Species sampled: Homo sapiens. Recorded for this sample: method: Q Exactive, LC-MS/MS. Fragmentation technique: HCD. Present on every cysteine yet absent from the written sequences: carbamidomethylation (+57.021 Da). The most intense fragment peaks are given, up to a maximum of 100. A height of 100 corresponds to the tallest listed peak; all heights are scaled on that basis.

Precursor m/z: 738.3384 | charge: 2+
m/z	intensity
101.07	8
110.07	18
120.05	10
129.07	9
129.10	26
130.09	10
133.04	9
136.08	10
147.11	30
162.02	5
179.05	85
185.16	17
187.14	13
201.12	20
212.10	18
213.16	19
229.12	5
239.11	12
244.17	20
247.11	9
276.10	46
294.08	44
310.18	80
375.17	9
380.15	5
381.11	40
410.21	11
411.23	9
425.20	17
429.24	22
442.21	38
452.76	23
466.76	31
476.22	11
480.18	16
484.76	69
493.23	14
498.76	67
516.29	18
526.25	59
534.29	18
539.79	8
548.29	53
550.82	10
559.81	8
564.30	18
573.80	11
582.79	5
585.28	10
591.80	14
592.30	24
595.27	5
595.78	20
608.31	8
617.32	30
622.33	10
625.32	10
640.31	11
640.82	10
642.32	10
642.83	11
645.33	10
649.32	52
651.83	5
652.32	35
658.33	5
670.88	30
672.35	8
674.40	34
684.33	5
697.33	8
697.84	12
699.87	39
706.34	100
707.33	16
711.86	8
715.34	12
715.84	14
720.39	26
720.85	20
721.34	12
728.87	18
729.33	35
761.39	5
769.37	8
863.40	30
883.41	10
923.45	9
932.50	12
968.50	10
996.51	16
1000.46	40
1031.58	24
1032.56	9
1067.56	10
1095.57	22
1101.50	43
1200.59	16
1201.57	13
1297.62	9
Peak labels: y1 +C at 179.05; y2 +D at 294.08; y3 +S at 381.11; y4 +V at 480.18; y7 +RNI at 863.40; y8 +H at 1000.46; y9 +T at 1101.50; y10 +V at 1200.59; b2 +GA at 129.07; b3 +M[+15.9949] at 276.10; b4 +V at 375.17; b5 +T at 476.22; b7 +HR at 769.37; b8 +N at 883.41; b8++ at 442.21; b9 +I at 996.51; b9++ at 498.76; b10 +V at 1095.57; b10++ at 548.29; b11++ +S at 591.80; b12 +D at 1297.62; b12++ at 649.32; b3-CH4SO at 212.10; b6-H2O at 595.27; b11-H2O++ at 582.79; b12-H2O++ at 640.31; a2 at 101.07; parent-CH4SO++ at 706.34; parent-H2O++ at 729.33; imm(H) at 110.07; imm(C(cam)) at 133.04
Potential peptides: {"GAM[+15.9949]VTHRNIVSDC": "99%"}
Modified residues: oxidation on M3
Formula: C58H98N20O21S2
Precursor mass error: -2.3 ppm
From protein: Long-chain-fatty-acid--CoA ligase 1 (ACSL1, P33121)
Protein's organism: Homo sapiens
Precursor neutral mass: 1474.662 Da